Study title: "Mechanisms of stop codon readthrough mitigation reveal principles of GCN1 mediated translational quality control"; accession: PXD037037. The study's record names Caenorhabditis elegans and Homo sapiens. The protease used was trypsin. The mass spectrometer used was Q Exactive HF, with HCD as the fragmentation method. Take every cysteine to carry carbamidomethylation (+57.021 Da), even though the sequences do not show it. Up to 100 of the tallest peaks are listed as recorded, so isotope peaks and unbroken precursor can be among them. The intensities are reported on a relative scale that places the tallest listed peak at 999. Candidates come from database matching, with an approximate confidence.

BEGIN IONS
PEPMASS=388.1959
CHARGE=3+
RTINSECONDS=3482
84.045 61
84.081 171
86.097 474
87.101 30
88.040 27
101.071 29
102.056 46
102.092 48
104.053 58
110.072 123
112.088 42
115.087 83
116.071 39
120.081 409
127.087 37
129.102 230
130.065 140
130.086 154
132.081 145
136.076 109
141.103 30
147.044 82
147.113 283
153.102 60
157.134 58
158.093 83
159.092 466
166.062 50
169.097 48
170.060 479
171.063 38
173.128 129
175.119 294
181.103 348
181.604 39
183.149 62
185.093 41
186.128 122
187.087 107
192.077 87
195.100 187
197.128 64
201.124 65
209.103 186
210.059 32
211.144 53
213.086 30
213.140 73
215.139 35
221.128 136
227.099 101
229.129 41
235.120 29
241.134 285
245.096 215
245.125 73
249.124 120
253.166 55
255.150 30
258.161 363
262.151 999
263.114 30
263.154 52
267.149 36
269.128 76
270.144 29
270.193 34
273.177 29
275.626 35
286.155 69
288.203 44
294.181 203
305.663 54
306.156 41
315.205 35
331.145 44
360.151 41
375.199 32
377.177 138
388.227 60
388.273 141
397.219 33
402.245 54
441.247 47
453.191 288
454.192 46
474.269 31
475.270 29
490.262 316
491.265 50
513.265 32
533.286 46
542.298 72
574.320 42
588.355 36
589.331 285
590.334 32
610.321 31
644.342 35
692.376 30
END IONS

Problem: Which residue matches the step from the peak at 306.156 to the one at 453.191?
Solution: The peaks are 147.035 apart, matching methionine (M) with oxidation with residue mass 147.035.

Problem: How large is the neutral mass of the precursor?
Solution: Applying (m/z − 1.00728) × 3 yields 1161.566 Da.

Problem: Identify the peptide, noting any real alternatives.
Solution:
  AHPM(ox)PATFFK (0.99)

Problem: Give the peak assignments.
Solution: imm. K-NH3 = 84.08, imm. M = 104.05, imm. H = 110.07, imm. F = 120.08, y(1)-H2O = 129.10, y(1)-NH3 = 130.09, y(1) = 147.11, b(2) = 209.10, y(3)++ = 221.13, b(4)++ = 227.10, b(5)++ = 275.63, y(2) = 294.18, b(3) = 306.16, y(3) = 441.25, b(4) = 453.19, b(4) isotope = 454.19, y(4) = 542.30, y(6)-H2O = 692.38

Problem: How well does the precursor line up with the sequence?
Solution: The deviation from the calculated m/z of 388.1953 is +1.5 ppm.

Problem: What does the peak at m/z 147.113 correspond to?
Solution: m/z 147.113 = y(1); the last residue (K), charge 1+.